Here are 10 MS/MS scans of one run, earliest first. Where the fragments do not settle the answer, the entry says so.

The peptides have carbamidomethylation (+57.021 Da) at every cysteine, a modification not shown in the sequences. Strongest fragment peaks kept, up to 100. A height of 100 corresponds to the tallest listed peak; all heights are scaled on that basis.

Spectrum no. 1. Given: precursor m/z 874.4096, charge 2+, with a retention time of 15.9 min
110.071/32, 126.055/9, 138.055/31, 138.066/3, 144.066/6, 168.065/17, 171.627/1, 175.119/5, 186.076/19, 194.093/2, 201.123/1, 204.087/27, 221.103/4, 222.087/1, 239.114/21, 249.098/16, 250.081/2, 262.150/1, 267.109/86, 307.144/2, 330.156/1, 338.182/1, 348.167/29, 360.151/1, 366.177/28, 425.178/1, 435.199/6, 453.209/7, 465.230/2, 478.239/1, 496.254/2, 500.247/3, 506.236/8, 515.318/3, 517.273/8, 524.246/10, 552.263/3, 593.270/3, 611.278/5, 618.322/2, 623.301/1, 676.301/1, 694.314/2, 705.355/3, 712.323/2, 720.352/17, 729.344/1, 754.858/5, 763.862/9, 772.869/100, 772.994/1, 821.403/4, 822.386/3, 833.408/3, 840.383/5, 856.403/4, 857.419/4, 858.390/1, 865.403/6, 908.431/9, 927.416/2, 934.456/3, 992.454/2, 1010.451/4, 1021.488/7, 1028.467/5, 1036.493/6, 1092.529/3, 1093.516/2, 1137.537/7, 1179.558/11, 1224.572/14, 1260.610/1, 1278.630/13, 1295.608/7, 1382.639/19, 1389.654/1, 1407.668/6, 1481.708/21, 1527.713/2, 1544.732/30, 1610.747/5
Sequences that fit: {"HEVSASTQSTPASSR and O-linked sugar of composition HexNAc1 (+203.079 Da), position not fixed by the fragments": "fairly high, 90%"}
Assignments:
  110.071 H immonium
  138.055 HexNAc fragment
  144.066 HexNAc fragment
  168.065 HexNAc-2H2O
  175.119 y1
  186.076 HexNAc-H2O
  204.087 HexNAc
  239.114 a2
  249.098 b2-18
  262.150 y2
  267.109 b2
  338.182 a3
  348.167 b3-18
  366.177 b3
  435.199 b4-18
  453.209 b4
  496.254 a5
  500.247 y5-17
  506.236 b5-18
  517.273 y5
  524.246 b5
  593.270 b6-18
  611.278 b6
  618.322 y6
  694.314 b7-18
  705.355 y7
  712.323 b7
  772.869 Y0^2+
  833.408 y8
  840.383 b8
  927.416 b9
  934.456 y9
  1010.451 b10-18
  1021.488 y10
  1028.467 b10
  1092.529 y11
  1179.558 y12
  1260.610 y13-18
  1278.630 y13
  1389.654 y14-18
  1407.668 y14
  1544.732 Y0

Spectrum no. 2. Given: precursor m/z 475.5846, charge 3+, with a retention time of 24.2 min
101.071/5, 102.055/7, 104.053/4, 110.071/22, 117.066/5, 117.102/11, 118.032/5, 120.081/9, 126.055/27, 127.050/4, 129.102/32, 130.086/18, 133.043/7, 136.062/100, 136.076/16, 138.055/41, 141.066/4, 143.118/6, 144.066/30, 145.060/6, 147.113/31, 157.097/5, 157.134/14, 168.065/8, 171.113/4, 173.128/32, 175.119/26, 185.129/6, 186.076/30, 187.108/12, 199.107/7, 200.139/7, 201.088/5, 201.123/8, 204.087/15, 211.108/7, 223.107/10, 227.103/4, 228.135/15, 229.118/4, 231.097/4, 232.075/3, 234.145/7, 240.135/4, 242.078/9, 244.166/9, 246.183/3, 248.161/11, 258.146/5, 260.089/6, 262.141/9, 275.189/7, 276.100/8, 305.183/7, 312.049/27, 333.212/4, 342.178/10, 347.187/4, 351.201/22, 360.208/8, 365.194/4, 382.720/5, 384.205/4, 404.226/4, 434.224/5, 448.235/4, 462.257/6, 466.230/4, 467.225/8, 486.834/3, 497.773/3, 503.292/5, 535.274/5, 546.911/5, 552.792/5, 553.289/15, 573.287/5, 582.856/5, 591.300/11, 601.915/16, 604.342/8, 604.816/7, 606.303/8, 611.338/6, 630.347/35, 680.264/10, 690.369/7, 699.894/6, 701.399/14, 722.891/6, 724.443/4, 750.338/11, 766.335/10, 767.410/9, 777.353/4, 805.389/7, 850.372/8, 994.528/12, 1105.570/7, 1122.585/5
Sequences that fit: {"VQNIHPVES(O-HexNAc1)AK": "fairly high, 90%"}
Modified residues: O-linked sugar of composition HexNAc1 on S9
Precursor error: +0.9 ppm
Explained intensity: 38%
Organism: Homo sapiens
Order taken from the database: P6-V7, S9-A10
Assignments:
  101.071 Q immonium
  102.055 E immonium
  110.071 H immonium
  129.102 y1-18
  130.086 y1-17
  138.055 HexNAc fragment
  144.066 HexNAc fragment
  147.113 y1
  168.065 HexNAc-2H2O
  186.076 HexNAc-H2O
  200.139 a2
  201.123 y2-17
  204.087 HexNAc
  211.108 b2-17
  228.135 b2
  258.146 y5-18^2+
  305.183 y3
  342.178 b3
  365.194 NIH internal
  384.205 y7^2+
  434.224 y4
  497.773 y9^2+
  552.792 y10-18^2+
  553.289 y10-17^2+
  611.338 Y0^2+
  630.347 y6
  767.410 y7
  994.528 y9
  1105.570 y10-17
  1122.585 y10

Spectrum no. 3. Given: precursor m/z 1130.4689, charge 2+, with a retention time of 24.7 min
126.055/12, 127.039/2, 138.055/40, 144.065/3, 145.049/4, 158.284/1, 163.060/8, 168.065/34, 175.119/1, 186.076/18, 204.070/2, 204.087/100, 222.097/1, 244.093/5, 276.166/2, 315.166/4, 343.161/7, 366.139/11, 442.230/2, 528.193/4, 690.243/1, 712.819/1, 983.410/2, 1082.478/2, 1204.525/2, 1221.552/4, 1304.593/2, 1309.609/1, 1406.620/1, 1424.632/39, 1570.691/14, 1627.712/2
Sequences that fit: {"DAGVVCTN(HexNAc2Hex3Fuc1)ETR": "fairly high, 90%"}
Modified residues: an N-glycan of composition HexNAc2Hex3Fuc1 on N8
Precursor error: +1.1 ppm
Explained intensity: 87%
Organism: Homo sapiens
Order taken from the database: D1-G3, C6-E9
Assignments:
  138.055 HexNAc fragment
  144.065 HexNAc fragment
  168.065 HexNAc-2H2O
  175.119 y1
  186.076 HexNAc-H2O
  204.087 HexNAc
  244.093 b3
  276.166 y2
  315.166 a4
  343.161 b4
  366.139 HexHexNAc
  442.230 b5
  528.193 Hex2HexNAc
  712.819 Y1^2+
  1221.552 Y0
  1424.632 Y1
  1570.691 Y1+Fuc
  1627.712 Y2

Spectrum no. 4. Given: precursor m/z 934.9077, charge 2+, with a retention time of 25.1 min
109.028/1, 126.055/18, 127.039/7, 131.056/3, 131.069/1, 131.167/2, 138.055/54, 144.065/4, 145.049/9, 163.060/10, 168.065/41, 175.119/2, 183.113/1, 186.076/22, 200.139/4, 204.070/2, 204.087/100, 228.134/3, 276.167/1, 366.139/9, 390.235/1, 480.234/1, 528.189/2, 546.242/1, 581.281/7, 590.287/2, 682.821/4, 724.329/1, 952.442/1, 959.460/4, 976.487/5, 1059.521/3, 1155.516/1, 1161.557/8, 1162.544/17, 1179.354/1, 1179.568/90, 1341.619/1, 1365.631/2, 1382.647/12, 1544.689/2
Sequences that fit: {"QVVEN(HexNAc2Hex3)MTR": "fairly high, 90%"}
Modified residues: an N-glycan of composition HexNAc2Hex3 on N5
Precursor error: +1.5 ppm
Explained intensity: 76%
Order taken from the database: Q1-V2, V3-M6
Assignments:
  138.055 HexNAc fragment
  144.065 HexNAc fragment
  168.065 HexNAc-2H2O
  175.119 y1
  186.076 HexNAc-H2O
  200.139 a2
  204.087 HexNAc
  228.134 b2
  276.167 y2
  366.139 HexHexNAc
  528.189 Hex2HexNAc
  590.287 Y1^2+
  976.487 Y0
  1179.568 Y1
  1382.647 Y2
  1544.689 Y3

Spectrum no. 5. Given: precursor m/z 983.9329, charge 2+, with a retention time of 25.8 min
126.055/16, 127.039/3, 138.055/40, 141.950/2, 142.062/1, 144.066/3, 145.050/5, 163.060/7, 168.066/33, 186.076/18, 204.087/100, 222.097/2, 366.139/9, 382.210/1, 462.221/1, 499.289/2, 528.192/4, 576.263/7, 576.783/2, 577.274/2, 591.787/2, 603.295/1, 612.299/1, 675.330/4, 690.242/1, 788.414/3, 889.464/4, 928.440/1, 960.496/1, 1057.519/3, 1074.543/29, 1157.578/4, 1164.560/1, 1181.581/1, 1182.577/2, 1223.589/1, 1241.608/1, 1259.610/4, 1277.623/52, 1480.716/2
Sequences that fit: {"N(HexNAc2Hex3)ATLVNEADK": "fairly high, 90%"}
Modified residues: an N-glycan of composition HexNAc2Hex3 on N1
Precursor error: -0.6 ppm
Explained intensity: 83%
Order taken from the database: E7-D9
Assignments:
  138.055 HexNAc fragment
  144.066 HexNAc fragment
  168.066 HexNAc-2H2O
  186.076 HexNAc-H2O
  204.087 HexNAc
  366.139 HexHexNAc
  382.210 b4-18
  462.221 y4
  499.289 b5
  528.192 Hex2HexNAc
  576.263 y5
  675.330 y6
  788.414 y7
  889.464 y8
  928.440 b9
  960.496 y9
  1074.543 Y0
  1277.623 Y1
  1480.716 Y2

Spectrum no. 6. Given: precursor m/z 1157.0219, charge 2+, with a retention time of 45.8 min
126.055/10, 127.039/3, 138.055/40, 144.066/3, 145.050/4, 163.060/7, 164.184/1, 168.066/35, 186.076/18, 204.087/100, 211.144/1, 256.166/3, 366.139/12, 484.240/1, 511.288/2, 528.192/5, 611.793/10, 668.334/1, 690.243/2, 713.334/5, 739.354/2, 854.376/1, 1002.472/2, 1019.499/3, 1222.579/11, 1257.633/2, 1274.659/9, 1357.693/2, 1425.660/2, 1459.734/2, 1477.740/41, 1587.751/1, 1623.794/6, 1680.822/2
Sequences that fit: no reliable match

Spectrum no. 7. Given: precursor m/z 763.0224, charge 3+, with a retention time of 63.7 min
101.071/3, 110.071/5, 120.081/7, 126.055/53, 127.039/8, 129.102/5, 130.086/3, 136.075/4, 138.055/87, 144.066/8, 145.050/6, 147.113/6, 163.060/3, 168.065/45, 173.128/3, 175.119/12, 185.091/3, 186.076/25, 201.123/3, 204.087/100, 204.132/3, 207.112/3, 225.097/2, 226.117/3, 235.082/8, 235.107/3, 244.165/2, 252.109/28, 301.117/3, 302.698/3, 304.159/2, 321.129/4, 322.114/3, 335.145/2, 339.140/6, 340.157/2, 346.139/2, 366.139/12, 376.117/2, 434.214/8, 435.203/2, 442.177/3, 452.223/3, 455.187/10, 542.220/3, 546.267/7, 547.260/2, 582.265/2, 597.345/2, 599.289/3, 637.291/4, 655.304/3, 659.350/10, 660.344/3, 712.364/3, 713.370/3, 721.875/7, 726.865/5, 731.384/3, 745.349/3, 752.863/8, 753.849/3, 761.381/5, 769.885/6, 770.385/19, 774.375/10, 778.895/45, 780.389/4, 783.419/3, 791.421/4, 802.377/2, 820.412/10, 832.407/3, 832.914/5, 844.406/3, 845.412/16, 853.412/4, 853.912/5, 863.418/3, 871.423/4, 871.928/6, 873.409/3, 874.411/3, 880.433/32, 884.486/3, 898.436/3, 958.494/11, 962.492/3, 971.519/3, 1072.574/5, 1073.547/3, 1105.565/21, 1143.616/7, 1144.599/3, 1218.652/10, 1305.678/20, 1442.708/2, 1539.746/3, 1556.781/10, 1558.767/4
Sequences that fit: no reliable match

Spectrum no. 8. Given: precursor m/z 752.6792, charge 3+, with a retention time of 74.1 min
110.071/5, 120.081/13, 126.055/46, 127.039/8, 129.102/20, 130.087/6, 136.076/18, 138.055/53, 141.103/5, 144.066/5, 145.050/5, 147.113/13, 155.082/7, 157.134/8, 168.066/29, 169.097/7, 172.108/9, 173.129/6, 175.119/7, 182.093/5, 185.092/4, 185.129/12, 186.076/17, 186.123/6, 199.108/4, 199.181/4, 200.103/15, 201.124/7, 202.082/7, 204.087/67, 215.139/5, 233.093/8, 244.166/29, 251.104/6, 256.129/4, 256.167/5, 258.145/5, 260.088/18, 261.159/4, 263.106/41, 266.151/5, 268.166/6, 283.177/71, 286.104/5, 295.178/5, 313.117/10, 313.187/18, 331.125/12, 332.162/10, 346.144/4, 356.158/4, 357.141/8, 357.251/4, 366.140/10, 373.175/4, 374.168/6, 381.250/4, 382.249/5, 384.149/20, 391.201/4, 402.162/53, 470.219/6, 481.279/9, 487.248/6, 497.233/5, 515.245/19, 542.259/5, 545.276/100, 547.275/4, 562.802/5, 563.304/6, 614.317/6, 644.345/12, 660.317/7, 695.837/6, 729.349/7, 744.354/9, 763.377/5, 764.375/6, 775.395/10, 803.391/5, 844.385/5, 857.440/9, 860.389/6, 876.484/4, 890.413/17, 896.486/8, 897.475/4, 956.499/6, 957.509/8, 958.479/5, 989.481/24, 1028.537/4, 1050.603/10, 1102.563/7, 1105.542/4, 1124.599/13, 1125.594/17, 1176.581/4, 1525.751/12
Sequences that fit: none found

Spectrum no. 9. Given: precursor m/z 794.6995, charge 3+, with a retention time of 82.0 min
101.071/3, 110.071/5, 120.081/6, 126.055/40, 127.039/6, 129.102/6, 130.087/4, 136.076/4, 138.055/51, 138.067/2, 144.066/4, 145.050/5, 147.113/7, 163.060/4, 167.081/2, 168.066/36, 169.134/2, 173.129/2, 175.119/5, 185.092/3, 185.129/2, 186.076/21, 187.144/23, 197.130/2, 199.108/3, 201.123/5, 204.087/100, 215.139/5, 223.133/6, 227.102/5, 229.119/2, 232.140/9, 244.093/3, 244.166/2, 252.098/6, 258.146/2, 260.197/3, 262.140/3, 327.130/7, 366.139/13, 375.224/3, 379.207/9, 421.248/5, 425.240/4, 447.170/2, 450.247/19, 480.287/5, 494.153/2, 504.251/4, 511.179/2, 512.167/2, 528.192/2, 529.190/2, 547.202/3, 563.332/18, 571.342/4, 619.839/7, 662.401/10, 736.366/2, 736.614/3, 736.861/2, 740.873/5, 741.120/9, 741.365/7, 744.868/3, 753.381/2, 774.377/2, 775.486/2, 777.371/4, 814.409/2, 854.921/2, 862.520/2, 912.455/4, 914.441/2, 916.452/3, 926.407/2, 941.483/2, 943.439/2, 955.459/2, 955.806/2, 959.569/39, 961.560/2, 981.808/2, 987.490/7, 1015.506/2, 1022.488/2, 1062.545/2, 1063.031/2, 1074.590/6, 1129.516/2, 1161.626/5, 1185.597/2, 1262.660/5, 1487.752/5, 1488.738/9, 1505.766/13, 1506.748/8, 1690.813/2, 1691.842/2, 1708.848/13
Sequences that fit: {"ENTSDPSLVIAFGR carrying about 876 Da of N-glycan of unsettled composition": "fairly high, 90%"}
Assignments:
  120.081 F immonium
  138.055 HexNAc fragment
  144.066 HexNAc fragment
  167.081 PS-18 internal
  168.066 HexNAc-2H2O
  173.129 SL-28 internal
  175.119 y1
  185.092 PS internal
  185.129 IA internal
  186.076 HexNAc-H2O
  201.123 SL internal
  204.087 HexNAc
  232.140 y2
  244.093 b2
  327.130 b3-18
  366.139 HexHexNAc
  379.207 y3
  450.247 y4
  480.287 y9^2+
  528.192 Hex2HexNAc
  529.190 b5-18
  547.202 b5
  563.332 y5
  662.401 y6
  753.381 Y0^2+
  775.486 y7
  854.921 Y1^2+
  862.520 y8
  926.407 b9-17
  943.439 b9
  959.569 y9
  1074.590 y10
  1161.626 y11
  1262.660 y12
  1505.766 Y0
  1708.848 Y1

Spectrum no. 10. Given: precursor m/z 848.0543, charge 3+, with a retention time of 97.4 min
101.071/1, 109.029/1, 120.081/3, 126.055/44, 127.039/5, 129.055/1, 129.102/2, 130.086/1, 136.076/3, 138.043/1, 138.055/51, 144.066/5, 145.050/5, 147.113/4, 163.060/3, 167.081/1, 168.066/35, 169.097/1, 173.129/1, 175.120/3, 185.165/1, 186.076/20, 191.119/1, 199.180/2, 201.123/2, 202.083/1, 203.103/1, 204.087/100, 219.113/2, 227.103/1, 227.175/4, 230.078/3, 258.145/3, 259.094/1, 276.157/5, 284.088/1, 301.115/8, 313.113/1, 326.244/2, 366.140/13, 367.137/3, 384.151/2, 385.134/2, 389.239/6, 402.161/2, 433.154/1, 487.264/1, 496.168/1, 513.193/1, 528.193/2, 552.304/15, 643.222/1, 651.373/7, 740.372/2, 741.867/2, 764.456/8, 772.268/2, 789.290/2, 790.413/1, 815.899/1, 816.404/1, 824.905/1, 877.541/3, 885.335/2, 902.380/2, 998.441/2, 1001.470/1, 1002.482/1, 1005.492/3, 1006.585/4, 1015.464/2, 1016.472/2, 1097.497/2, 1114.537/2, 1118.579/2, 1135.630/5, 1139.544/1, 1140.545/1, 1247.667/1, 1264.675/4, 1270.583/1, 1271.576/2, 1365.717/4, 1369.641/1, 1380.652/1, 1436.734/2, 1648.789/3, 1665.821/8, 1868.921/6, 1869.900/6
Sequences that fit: {"DNATEEEILVYLEK with an N-glycan of about 876 Da, composition not settled": "fairly high, 90%"}
Assignments:
  129.102 y1-18
  130.086 y1-17
  136.076 Y immonium
  138.055 HexNAc fragment
  144.066 HexNAc fragment
  147.113 y1
  168.066 HexNAc-2H2O
  186.076 HexNAc-H2O
  199.180 IL-28 internal
  202.083 a2
  204.087 HexNAc
  227.175 IL internal
  230.078 b2
  258.145 y2-18
  259.094 EE internal
  276.157 y2
  284.088 b3-17
  301.115 b3
  326.244 ILV internal
  366.140 HexHexNAc
  384.151 b4-18
  385.134 b4-17
  389.239 y3
  402.161 b4
  513.193 b5-18
  528.193 Hex2HexNAc
  552.304 y4
  643.222 b6-17
  651.373 y5
  764.456 y6
  772.268 b7-17
  789.290 b7
  877.541 y7
  902.380 b8
  998.441 b9-17
  1006.585 y8
  1015.464 b9
  1016.472 b9 13C
  1097.497 b10-17
  1114.537 b10
  1135.630 y9
  1264.675 y10
  1271.576 precursor^2+
  1365.717 y11
  1665.821 Y0
  1868.921 Y1

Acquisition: The study covers Homo sapiens and Mus musculus. The sample: material: pancreatic islets. Protease for the digest: trypsin. The instrument was Q Exactive, and the fragmentation method was HCD.